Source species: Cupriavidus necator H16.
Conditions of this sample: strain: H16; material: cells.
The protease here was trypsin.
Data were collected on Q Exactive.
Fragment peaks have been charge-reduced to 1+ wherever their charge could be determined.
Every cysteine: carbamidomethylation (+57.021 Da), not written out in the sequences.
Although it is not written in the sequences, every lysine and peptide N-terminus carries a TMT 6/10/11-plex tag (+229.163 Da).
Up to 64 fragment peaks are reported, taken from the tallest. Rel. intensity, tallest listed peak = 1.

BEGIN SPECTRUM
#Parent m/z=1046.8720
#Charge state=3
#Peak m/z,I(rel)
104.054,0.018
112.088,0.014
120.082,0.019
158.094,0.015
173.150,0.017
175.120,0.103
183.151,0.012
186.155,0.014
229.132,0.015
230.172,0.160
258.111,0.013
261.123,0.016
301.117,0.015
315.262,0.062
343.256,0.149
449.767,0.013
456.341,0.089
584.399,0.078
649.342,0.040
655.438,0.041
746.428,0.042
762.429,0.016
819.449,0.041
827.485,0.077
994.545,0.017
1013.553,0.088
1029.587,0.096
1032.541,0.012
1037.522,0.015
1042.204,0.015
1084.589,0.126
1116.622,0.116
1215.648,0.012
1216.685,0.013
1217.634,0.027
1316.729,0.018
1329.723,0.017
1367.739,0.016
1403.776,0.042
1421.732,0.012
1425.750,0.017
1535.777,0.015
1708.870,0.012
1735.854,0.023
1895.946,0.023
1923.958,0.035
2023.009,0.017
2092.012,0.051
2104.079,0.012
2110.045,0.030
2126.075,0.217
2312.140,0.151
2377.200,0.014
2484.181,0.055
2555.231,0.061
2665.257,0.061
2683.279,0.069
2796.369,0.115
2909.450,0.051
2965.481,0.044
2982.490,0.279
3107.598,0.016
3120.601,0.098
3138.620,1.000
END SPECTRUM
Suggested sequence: not identified
Neutral mass: 3137.594 Da